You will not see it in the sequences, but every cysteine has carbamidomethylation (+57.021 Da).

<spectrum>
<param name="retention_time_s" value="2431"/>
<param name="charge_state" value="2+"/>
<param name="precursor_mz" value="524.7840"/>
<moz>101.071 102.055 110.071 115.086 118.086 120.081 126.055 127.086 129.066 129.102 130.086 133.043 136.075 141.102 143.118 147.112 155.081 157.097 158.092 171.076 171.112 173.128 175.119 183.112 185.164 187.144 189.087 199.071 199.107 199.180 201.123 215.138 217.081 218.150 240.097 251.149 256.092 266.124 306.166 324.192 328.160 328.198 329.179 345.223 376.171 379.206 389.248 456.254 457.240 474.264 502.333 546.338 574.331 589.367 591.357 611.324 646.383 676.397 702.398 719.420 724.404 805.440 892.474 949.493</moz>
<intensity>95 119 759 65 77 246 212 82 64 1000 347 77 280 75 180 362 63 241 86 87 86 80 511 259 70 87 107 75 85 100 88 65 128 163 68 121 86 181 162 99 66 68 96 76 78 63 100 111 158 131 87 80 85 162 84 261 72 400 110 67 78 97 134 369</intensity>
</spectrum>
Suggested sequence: VGSESSLTLR
Estimated confidence: confident
Mods: none | Theoretical neutral mass: 1047.5560 Da | Cleavages seen: 8 of 9 | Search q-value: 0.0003 | Source protein: Scavenger receptor cysteine-rich domain-containing protein DMBT1 (DMBT1, Q9UGM3) | Location: 725-734 | Measured neutral mass: 1047.553 Da | Termini: one end was not made by the enzyme
Peak annotations:
imm E: 102.055
a2: 129.102
b2: 157.097
y1-17: 158.092
y1: 175.119
y3: 389.248
y4: 502.333
y5: 589.367
y6: 676.397
y7: 805.440
y8: 892.474
y9: 949.493

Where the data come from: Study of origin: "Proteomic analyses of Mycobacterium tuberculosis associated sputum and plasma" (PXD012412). The study covers Mycobacterium tuberculosis and Homo sapiens. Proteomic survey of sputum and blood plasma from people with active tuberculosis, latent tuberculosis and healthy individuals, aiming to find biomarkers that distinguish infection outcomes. Recorded for this sample: extract: FASP tryptic digest. Protein digestion was performed with trypsin. Fragmentation: HCD; instrument: Q Exactive.